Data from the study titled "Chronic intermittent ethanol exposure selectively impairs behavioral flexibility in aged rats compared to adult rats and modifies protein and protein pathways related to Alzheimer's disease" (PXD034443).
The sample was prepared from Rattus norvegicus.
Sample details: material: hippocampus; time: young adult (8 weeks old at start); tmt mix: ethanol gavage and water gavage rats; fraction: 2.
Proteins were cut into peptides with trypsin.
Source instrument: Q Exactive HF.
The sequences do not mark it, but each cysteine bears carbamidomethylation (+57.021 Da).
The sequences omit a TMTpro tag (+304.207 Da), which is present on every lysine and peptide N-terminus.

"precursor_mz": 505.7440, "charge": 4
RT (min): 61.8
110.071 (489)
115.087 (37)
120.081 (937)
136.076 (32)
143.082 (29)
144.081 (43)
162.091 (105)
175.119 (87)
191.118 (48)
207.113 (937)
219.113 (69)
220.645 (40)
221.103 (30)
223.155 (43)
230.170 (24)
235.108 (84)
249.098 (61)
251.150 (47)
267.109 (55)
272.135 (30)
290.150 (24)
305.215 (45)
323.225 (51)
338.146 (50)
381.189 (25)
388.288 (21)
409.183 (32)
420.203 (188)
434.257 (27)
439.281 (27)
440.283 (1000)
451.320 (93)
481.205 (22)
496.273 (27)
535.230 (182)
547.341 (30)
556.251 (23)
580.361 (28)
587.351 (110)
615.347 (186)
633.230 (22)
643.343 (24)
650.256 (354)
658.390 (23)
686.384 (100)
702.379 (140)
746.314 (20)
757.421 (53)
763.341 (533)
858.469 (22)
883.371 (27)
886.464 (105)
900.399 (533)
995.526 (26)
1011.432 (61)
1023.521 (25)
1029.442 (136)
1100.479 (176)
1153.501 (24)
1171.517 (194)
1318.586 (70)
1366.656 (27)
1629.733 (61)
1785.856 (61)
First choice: SFYFAAEHLDDMNR, 0.99
Modified residues: only the fixed ones | Elemental formula: C84[13C]7H131N21[15N]2O27S | Calculated mass: 2018.9481 Da | Explained intensity: 58% | Bond coverage: 10 of 13 | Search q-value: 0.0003 | Protein: Connector enhancer of kinase suppressor of ras 2 (Cnksr2, Q9Z1T4) | Protein positions: 646-659 | Measured neutral mass: 2018.947 Da | Residues the ladder does not order: S1-Y3, M12-N13
Peaks accounted for:
110.071 (489) (Imm-H)
115.087 (37) (int(AA-CO))
120.081 (937) (Imm-F)
136.076 (32) (Imm-Y)
143.082 (29) (int(AA))
144.081 (43) (?)
162.091 (105) (?)
175.119 (87) (y1)
191.118 (48) (int(FA-CO))
207.113 (937) (?)
219.113 (69) (int(FA))
220.645 (40) (?)
221.103 (30) (?)
223.155 (43) (int(HL-CO))
230.170 (24) (?)
235.108 (84) (?)
249.098 (61) (int(EH-H2O))
251.150 (47) (int(HL))
267.109 (55) (int(EH))
272.135 (30) (y2-NH3)
290.150 (24) (int(FAA))
305.215 (45) (whole tag)
323.225 (51) (?)
338.146 (50) (int(AEH))
381.189 (25) (?)
388.288 (21) (?)
409.183 (32) (int(AAEH))
420.203 (188) (y3)
434.257 (27) (?)
439.281 (27) (?)
440.283 (1000) (?)
451.320 (93) (?)
481.205 (22) (int(HLDD))
496.273 (27) (?)
535.230 (182) (y4)
547.341 (30) (?)
556.251 (23) (?)
580.361 (28) (?)
587.351 (110) (?)
615.347 (186) (?)
633.230 (22) (y5-NH3)
643.343 (24) (?)
650.256 (354) (y5)
658.390 (23) (?)
686.384 (100) (?)
702.379 (140) (b3)
746.314 (20) (y6-NH3)
757.421 (53) (?)
763.341 (533) (y6)
858.469 (22) (?)
883.371 (27) (y7-NH3)
886.464 (105) (?)
900.399 (533) (y7)
995.526 (26) (?)
1011.432 (61) (y8-H2O)
1023.521 (25) (?)
1029.442 (136) (y8)
1100.479 (176) (y9)
1153.501 (24) (y10-H2O)
1171.517 (194) (y10)
1318.586 (70) (y11)
1366.656 (27) (?)
1629.733 (61) (?)
1785.856 (61) (?)